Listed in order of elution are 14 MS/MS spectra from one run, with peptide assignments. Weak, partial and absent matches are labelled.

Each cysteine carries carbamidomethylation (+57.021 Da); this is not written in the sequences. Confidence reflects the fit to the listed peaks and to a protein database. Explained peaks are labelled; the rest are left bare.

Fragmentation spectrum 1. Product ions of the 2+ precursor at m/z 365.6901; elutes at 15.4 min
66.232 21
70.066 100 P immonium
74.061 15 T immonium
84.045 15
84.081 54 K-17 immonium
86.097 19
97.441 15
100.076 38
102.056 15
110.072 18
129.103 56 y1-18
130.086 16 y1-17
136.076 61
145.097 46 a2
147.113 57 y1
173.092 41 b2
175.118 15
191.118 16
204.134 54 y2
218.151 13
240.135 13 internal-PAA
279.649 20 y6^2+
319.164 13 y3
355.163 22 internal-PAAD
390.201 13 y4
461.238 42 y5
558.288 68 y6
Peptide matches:
  ATPAADGK	0.99
Calculated monoisotopic mass: 729.3657 Da | Explained intensity: 72% | Backbone bonds with an ion: 6 of 7

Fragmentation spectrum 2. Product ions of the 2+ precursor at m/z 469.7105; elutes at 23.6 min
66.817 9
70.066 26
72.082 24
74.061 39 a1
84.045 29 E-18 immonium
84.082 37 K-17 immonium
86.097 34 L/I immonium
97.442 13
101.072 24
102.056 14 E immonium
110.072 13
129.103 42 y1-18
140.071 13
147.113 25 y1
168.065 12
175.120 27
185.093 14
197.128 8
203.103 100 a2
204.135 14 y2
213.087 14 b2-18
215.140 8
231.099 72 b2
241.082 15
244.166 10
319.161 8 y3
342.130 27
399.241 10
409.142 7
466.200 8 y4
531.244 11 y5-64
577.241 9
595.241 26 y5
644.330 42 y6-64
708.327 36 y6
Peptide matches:
  TEIEM[Oxidation]DGK	0.99
Calculated monoisotopic mass: 937.4063 Da | Explained intensity: 67% | Backbone bonds with an ion: 6 of 7

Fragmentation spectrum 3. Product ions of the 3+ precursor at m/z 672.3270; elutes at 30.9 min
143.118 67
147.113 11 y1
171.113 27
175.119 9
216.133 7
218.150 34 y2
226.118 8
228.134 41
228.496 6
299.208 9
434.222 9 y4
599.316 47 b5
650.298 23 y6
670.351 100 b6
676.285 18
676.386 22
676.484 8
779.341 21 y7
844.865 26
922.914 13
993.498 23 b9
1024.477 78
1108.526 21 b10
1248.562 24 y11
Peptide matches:
  VVREDAPPEDKESESEAK	0.90
Calculated monoisotopic mass: 2013.9491 Da | Explained intensity: 48% | Backbone bonds with an ion: 10 of 17

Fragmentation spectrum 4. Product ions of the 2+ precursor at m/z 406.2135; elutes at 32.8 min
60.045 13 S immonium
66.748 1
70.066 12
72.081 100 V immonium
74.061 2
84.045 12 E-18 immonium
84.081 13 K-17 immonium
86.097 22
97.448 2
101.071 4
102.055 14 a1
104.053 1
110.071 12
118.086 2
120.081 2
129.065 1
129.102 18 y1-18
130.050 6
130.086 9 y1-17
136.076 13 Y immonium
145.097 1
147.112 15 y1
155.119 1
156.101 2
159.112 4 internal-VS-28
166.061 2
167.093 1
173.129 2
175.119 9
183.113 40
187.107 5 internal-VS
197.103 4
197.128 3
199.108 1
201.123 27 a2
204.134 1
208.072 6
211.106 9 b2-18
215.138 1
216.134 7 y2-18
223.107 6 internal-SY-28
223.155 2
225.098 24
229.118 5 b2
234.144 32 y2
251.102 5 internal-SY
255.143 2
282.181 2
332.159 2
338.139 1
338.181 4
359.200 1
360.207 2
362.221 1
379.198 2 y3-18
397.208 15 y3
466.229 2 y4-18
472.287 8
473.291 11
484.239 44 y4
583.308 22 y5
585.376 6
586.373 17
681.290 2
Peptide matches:
  EVVSYSK	0.99
Calculated monoisotopic mass: 810.4123 Da | Explained intensity: 63% | Backbone bonds with an ion: 5 of 6

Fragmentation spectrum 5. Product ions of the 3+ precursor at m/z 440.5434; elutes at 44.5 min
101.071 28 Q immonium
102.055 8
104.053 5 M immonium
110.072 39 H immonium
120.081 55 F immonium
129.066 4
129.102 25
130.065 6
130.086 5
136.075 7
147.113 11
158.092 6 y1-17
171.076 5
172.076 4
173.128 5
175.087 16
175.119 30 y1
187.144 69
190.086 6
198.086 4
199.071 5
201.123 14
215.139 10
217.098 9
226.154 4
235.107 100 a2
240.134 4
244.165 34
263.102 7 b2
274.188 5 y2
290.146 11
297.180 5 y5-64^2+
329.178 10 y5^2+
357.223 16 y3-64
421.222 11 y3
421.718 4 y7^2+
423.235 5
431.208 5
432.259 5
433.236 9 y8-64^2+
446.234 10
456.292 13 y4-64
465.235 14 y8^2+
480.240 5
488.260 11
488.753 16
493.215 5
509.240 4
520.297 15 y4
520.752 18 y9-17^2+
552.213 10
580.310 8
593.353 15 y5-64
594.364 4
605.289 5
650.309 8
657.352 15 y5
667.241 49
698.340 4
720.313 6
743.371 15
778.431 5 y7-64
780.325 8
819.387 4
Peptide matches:
  DFQSGQHVM[Oxidation]VR	0.99
Calculated monoisotopic mass: 1318.6088 Da | Explained intensity: 48% | Backbone bonds with an ion: 8 of 10

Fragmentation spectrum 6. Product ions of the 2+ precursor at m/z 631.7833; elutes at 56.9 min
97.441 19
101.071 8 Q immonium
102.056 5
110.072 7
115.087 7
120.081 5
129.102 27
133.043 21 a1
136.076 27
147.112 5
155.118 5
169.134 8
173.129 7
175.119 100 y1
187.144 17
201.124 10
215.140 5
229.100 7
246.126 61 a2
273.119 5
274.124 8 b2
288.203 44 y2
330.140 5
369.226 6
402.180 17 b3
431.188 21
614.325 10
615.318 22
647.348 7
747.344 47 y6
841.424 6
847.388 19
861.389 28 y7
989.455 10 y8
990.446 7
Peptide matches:
  CLQNPCSDIR	0.99
Calculated monoisotopic mass: 1261.5543 Da | Explained intensity: 56% | Backbone bonds with an ion: 5 of 9

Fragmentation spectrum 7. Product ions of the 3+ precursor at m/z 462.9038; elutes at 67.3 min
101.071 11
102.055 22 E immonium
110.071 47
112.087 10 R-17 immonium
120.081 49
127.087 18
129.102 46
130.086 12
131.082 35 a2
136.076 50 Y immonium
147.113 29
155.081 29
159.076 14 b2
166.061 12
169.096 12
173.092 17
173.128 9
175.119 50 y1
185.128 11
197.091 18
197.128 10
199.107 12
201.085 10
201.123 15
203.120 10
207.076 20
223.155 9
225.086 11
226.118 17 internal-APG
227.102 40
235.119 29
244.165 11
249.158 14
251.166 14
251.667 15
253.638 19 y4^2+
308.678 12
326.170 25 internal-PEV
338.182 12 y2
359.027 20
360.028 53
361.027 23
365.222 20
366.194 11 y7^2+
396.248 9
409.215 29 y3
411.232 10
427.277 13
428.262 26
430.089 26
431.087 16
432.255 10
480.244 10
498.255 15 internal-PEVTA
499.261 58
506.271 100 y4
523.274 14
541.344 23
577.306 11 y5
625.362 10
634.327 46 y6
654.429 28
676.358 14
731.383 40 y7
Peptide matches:
  SAPEVTAPGAPAYR	0.99
Calculated monoisotopic mass: 1385.6939 Da | Explained intensity: 35% | Backbone bonds with an ion: 8 of 13

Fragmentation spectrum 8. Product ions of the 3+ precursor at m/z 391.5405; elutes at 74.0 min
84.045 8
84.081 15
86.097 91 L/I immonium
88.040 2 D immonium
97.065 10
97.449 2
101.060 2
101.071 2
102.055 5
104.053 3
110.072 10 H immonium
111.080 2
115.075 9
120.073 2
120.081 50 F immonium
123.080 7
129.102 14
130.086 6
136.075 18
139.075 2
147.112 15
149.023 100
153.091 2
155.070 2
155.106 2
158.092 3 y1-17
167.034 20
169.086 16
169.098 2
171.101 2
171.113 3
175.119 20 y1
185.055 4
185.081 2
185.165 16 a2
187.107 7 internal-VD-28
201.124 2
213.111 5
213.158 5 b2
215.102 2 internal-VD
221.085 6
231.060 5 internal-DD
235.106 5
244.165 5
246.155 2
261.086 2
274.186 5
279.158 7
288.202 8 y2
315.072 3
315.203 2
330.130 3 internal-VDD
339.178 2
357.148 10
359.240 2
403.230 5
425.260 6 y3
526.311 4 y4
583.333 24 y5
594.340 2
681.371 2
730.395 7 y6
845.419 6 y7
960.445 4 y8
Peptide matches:
  IVDDFGTHLR	0.99
Calculated monoisotopic mass: 1171.5986 Da | Explained intensity: 44% | Backbone bonds with an ion: 8 of 9

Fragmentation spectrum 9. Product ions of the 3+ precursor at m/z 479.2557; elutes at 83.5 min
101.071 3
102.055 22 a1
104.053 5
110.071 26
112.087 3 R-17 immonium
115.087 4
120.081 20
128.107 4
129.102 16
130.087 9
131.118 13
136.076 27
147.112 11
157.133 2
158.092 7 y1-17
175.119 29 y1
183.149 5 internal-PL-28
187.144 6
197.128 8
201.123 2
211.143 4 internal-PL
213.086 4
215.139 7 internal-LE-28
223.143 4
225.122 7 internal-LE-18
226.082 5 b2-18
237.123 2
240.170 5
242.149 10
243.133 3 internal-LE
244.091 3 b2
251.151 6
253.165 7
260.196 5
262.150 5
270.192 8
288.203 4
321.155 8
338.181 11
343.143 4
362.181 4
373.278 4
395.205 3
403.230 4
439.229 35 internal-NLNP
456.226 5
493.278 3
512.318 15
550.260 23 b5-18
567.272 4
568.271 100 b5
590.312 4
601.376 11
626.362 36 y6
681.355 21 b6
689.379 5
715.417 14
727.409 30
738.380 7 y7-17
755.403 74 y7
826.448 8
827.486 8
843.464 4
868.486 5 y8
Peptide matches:
  ENLNPLESPPAVR	0.25
  ENLNLPESPPAVR	0.25
The peaks leave doubt about the order of one residue pair.

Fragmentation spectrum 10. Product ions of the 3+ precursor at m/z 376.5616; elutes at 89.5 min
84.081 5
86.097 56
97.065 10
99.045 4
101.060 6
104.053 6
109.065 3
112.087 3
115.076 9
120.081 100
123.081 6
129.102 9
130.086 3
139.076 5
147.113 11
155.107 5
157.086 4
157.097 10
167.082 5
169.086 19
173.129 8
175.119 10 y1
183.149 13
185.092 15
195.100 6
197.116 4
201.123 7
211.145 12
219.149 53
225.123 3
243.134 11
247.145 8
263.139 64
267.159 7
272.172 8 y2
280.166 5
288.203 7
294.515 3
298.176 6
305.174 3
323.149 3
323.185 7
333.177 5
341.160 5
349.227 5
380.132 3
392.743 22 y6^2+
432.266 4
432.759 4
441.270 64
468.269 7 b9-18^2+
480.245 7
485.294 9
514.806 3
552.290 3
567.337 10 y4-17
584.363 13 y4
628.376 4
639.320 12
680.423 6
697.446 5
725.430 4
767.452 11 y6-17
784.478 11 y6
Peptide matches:
  KASGTVRRPR	0.85
Calculated monoisotopic mass: 1126.6683 Da | Explained intensity: 12% | Backbone bonds with an ion: 4 of 9

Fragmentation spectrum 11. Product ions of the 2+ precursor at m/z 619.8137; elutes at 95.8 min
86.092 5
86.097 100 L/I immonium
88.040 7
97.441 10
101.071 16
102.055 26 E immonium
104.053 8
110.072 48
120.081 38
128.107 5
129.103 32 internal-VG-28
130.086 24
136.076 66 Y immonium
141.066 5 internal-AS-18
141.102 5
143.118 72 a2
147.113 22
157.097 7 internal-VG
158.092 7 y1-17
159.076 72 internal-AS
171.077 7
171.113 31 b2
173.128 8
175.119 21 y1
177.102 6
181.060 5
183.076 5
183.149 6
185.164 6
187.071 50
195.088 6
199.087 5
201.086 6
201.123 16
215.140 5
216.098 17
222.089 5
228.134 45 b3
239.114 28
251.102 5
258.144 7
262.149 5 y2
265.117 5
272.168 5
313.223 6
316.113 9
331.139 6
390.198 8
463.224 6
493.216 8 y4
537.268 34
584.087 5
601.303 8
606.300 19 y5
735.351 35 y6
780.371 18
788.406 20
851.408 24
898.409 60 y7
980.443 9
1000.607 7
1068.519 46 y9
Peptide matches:
  AVGLYELCASR	0.99
Calculated monoisotopic mass: 1237.6125 Da | Explained intensity: 55% | Backbone bonds with an ion: 8 of 10

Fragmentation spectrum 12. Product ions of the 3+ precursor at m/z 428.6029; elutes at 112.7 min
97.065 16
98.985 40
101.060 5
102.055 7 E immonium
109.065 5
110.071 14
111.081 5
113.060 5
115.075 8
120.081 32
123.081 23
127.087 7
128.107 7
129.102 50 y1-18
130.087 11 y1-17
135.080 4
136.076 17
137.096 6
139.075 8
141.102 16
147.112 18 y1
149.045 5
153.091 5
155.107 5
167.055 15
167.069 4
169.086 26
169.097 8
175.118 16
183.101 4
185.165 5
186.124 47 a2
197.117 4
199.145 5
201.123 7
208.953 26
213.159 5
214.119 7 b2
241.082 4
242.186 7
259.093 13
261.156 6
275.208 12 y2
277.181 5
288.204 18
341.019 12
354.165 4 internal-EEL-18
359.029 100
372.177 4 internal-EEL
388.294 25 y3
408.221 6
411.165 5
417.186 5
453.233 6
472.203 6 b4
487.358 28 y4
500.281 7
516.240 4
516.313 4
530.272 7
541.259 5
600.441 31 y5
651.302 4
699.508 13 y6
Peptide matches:
  NVEELVIVLKK	0.99
Calculated monoisotopic mass: 1282.7860 Da | Explained intensity: 31% | Backbone bonds with an ion: 8 of 10

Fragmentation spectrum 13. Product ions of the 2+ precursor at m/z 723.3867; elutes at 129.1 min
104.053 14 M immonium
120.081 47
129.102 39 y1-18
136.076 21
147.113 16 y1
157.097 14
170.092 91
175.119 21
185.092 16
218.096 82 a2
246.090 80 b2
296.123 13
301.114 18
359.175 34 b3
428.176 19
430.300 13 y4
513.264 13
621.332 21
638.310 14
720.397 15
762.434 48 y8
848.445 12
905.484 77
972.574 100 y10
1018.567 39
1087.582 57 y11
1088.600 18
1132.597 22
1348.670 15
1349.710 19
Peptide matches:
  NMIDPLGTSSLGLK	0.90
Calculated monoisotopic mass: 1444.7596 Da | Explained intensity: 48% | Backbone bonds with an ion: 6 of 13

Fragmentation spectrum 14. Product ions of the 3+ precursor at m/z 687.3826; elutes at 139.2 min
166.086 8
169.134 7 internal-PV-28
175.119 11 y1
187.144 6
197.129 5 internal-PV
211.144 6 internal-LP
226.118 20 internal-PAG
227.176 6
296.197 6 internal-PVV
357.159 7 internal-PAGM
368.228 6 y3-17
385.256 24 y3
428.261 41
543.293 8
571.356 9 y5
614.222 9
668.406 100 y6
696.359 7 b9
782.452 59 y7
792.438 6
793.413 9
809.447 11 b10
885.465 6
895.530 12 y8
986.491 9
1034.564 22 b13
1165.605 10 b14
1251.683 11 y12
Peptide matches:
  GAAGSGPVVLPAGMINPSVPIR	0.90
Calculated monoisotopic mass: 2059.1248 Da | Explained intensity: 75% | Backbone bonds with an ion: 9 of 21

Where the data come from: Sample species: Mus musculus. Digestion enzyme: trypsin. Instrument of acquisition: Q Exactive Plus.